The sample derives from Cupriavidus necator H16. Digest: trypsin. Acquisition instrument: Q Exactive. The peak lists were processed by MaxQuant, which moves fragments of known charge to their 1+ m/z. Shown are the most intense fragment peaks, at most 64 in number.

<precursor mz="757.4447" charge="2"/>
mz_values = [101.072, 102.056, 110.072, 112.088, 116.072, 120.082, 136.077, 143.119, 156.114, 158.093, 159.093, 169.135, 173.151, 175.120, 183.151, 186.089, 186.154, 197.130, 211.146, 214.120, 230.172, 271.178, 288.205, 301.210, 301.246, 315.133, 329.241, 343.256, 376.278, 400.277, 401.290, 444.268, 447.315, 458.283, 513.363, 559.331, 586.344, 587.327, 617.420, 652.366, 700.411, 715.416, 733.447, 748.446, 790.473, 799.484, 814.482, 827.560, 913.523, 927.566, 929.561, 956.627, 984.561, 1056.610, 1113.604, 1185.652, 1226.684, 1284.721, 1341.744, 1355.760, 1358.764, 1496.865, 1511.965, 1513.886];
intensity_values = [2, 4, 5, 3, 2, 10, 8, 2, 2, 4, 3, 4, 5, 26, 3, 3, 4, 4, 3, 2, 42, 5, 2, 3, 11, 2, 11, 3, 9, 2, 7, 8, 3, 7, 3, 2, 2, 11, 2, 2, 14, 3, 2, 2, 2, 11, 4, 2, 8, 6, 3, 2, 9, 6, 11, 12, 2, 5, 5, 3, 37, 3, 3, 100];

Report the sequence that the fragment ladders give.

A precursor at m/z 757.4447 with charge 2+ means a neutral mass of 1512.875 Da.

y ions read from the C-terminal end; the starting point is water plus a proton (19.018):
y1 175.120: +156.102 = R
y2 288.205: +113.085 = L/I
y3 401.290: +113.085 = L/I
y? 715.416: +314.126 = a gap (could be Q + W, in either order)
y? 814.482: +99.066 = V
y? 927.566: +113.084 = L/I
y? 1056.610: +129.044 = E
y? 1185.652: +129.042 = E
How far from the last y ion to MH+? 328.23 = V with the terminal +229.16

b series (read from the N-terminus; start 1.007, a proton):
b1 329.241: +328.234 = V with the terminal +229.16
b2 458.283: +129.042 = E
b3 587.327: +129.044 = E
b4 700.411: +113.084 = L/I
b5 799.484: +99.073 = V
b6 913.523: +114.039 = N
b7 984.561: +71.038 = A
b8 1113.604: +129.043 = E
b9 1226.684: +113.080 = L/I
From the last b ion to the whole peptide (MH+ - H2O): 269.19 = a gap (could be L/I + R, in either order)

Peptide: (tmt)-VEEIVNAEILR | calculated mass: 1512.871 Da. The masses do not tell L from I, so that choice is not read from the ladders.

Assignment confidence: 0.99
Labelled peaks: 102.056 imm(E), 112.088 imm(R-NH3), 158.093 y1-NH3+, 175.120 y1+, 230.172 intact tag, 271.178 y2-NH3+, 288.205 y2+, 301.246 a1+, 315.133 internal-NAE, 329.241 b1+, 401.290 y3+, 458.283 b2+, 559.331 a3+, 587.327 b3+, 700.411 b4+, 715.416 y6+, 748.446 precursor-H2O++, 799.484 b5+, 814.482 y7+, 913.523 b6+, 927.566 y8+, 984.561 b7+, 1056.610 y9+, 1113.604 b8+, 1185.652 y10+, 1226.684 b9+, 1513.886 precursor+